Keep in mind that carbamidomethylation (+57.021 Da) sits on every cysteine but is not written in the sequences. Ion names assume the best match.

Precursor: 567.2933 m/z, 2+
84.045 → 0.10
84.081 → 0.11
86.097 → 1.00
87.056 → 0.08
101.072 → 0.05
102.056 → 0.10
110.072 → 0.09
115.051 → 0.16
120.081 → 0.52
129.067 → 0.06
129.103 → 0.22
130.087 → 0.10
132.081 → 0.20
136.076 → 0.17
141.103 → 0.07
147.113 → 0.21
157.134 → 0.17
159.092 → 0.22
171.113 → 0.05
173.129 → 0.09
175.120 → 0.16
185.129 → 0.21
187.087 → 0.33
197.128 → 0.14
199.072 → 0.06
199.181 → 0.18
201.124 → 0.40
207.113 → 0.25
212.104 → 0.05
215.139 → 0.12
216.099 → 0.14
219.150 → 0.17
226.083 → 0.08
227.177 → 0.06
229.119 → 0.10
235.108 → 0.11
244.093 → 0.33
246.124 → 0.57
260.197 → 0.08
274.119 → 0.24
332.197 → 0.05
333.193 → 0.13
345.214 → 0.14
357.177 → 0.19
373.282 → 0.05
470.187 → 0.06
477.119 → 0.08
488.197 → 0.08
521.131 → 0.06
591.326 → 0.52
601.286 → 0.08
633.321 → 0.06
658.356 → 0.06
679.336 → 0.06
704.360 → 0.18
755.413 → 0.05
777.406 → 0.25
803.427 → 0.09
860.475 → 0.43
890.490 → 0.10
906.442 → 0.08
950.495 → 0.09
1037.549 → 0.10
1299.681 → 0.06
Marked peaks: imm(E-H2O) = 84.045; imm(L/I) = 86.097; a1 = 87.056; imm(E) = 102.056; imm(Y) = 136.076; imm(W) = 159.092; y1 = 175.120; a2 = 216.099; b2-H2O = 226.083; b2 = 244.093; b3 = 357.177; y5 = 591.326; y6 = 777.406; y7 = 890.490
Possible sequences: {"NELWPVYGR": 0.99}
Monoisotopic mass: 1132.5665 Da
Share of listed intensity explained: 32%
Backbone bonds with an ion: 4 of 8
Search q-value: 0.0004
Taxon: Sordaria macrospora
Precursor neutral mass: 1132.572 Da

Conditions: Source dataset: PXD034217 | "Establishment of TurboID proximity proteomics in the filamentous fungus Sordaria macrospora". The material is from Sordaria macrospora. Recorded for this sample: material: mycelium; medium: Sordaria Westergaard's medium with 50 nM biotin and 40 mg/L arginine; time: 4 days growth; treatment: biotin boost 10 µM, 30 min; extract: biotin affinity purification (Strep-Tactin). Digestion was done with trypsin. These spectra were measured on Q Exactive HF. These are deconvoluted peaks, so an ion of higher charge, the precursor included, can appear at its 1+ m/z.